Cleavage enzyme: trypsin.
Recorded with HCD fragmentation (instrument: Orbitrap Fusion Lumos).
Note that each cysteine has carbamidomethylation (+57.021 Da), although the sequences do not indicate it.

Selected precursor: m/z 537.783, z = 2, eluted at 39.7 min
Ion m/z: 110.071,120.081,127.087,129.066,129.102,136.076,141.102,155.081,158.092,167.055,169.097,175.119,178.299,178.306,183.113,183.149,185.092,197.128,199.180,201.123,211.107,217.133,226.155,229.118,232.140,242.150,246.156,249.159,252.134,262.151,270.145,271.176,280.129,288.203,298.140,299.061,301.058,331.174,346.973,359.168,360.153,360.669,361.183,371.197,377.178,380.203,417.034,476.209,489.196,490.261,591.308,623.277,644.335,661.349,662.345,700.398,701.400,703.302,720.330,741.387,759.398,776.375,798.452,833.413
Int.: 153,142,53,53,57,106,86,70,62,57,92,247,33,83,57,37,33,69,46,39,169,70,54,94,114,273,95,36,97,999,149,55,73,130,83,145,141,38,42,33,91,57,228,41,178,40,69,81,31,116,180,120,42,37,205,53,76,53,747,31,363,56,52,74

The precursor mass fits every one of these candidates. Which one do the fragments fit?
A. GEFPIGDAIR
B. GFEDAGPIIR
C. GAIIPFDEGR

Option C. In terms of matched b and y ions, the counts are 2 for A, 2 for B and 10 for C.

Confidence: 0.99
Peak annotations: immonium F at 120.081, b2 at 129.066, y1-NH3 at 158.092, y1 at 175.119, y2 at 232.140, b3 at 242.150, PFD internal at 360.153, y6 2+ at 360.669, y3 at 361.183, y4 at 476.209, PFDE internal at 489.196, y5 at 623.277, y6-NH3 at 703.302, y6 at 720.330, y7 at 833.413